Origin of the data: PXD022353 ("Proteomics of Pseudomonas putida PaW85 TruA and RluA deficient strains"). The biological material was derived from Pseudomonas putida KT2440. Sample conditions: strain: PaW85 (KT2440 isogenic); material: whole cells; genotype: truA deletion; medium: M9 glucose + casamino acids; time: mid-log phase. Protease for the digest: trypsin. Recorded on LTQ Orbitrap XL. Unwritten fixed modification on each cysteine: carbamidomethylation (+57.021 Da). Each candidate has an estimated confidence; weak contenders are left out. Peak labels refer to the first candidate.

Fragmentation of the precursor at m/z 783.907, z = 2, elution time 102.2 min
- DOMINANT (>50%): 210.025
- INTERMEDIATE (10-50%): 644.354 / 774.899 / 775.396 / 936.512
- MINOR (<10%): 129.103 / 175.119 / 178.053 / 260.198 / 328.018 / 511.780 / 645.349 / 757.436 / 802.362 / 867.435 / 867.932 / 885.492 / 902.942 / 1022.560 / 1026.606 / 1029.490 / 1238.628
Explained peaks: 175.119 [y(1)], 511.780 [y(8)++], 644.354 [y(5)], 757.436 [y(6)], 774.899 [p-H2O++], 775.396 [p-NH3++], 885.492 [y(7)], 1022.560 [y(8)], 1238.628 [y(10)]
Rank 1: QTVSEHQLPLQMR, 99%
Modifications: none | Elemental formula: C66H111N21O21S | Monoisotopic mass: 1565.7984 Da | Cleavages seen: 6 of 12 | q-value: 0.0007 | Order taken from the database: Q1-V3, S4-E5, P9-M12